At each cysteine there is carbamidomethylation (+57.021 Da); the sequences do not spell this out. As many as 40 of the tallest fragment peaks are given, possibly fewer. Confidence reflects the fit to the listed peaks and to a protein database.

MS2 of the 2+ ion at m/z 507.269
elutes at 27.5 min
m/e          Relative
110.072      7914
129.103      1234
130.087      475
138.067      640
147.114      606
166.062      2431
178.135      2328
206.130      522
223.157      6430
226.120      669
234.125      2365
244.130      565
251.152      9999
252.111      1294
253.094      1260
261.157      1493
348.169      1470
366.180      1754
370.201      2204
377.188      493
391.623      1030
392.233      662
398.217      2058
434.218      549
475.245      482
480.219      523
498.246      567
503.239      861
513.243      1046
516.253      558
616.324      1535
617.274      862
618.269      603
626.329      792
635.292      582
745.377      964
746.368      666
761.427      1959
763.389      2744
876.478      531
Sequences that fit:
1) HLHLDHNK (very high, 99%)
Molecular formula: C44H68N16O12
Monoisotopic mass: 1012.5203 Da
Explained intensity: 72%
Protein: Keratocan (KERA, O60938)
Observed mass: 1012.523 Da
Annotation: 110.072 imm H, 129.103 y1-H2O, 130.087 y1-NH3, 147.114 y1, 223.157 a2, 244.130 y2-NH3, 251.152 b2, 252.111 internal HN, 253.094 internal DH, 261.157 y2, 366.180 internal HLD, 370.201 b3-H2O, 398.217 y3, 434.218 b7++, 480.219 internal LDHN, 503.239 internal HLDH, 513.243 y4, 616.324 b5, 626.329 y5, 745.377 y6-H2O, 746.368 y6-NH3, 763.389 y6, 876.478 y7

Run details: Taxonomy: Homo sapiens. Method used for fragmentation: HCD.